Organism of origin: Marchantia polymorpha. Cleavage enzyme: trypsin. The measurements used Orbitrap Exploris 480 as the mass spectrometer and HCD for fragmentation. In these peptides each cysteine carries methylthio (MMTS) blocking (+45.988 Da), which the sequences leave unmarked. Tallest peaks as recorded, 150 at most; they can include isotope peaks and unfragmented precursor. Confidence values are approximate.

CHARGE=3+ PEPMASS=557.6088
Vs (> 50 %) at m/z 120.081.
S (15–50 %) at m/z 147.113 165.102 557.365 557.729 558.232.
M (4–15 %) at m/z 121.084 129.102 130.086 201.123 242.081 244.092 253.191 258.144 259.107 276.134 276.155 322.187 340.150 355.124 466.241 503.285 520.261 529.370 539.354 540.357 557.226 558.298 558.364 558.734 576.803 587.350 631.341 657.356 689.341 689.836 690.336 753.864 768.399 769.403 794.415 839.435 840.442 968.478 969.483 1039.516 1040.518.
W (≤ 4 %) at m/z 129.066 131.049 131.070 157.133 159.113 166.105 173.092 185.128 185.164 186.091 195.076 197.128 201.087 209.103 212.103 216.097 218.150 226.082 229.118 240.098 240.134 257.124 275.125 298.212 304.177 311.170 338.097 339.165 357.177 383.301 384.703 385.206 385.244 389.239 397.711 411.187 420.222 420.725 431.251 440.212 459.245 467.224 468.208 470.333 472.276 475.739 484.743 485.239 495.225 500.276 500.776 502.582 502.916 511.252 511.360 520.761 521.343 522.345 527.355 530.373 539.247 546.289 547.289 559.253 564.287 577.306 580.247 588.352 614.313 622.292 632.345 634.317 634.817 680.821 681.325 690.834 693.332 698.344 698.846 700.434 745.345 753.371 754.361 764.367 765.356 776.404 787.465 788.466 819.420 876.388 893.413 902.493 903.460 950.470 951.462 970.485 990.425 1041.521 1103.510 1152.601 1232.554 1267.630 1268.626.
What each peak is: 147.113 -> y1 | 276.155 -> y2 | 389.239 -> y3 | 503.285 -> y4 | 631.341 -> y5 | 768.399 -> y6 | 384.703 -> y6²⁺ | 839.435 -> y7 | 420.222 -> y7²⁺ | 968.478 -> y8 | 484.743 -> y8²⁺ | 1039.516 -> y9 | 520.261 -> y9²⁺ | 1152.601 -> y10 | 576.803 -> y10²⁺ | 1267.630 -> y11 | 634.317 -> y11²⁺ | 276.134 -> b2 | 129.102 -> y1-H2O | 130.086 -> y1-NH3 | 258.144 -> y2-H2O | 614.313 -> y5-NH3 | 950.470 -> y8-H2O | 475.739 -> y8-H2O²⁺ | 511.252 -> y9-H2O²⁺ | 753.371 -> y13-H2O²⁺ | 259.107 -> b2-NH3 | 157.133 -> internal LA-CO | 173.092 -> internal AE-CO | 185.128 -> internal LA | 201.087 -> internal AE | 201.123 -> internal DL-CO | 209.103 -> internal AH | 216.097 -> internal QD-CO | 229.118 -> internal DL | 244.092 -> internal QD | 257.124 -> internal QQ | 357.177 -> internal QDL | 385.206 -> internal LAEA | 485.239 -> internal QQDL | 120.081 -> Imm-F | 121.084 -> Imm-F+i | 420.725 -> y7²⁺+i | 520.761 -> y9²⁺+i | 577.306 -> y10²⁺+i | 632.345 -> y5+i | 634.817 -> y11²⁺+i | 769.403 -> y6+i | 840.442 -> y7+i | 969.483 -> y8+i | 970.485 -> y8+2i | 1040.518 -> y9+i | 1041.521 -> y9+2i | 1268.626 -> y11+i
Proposed peptides: {"FQQDLAEAHQNLEK": "99%"}
Molecular formula: C72H111N21O25
Calculated monoisotopic mass: 1669.8060 Da
Precursor error: -0.9 ppm
Explained intensity: 47%
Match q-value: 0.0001
Measured neutral mass: 1669.805 Da
Order taken from the database: F1-Q2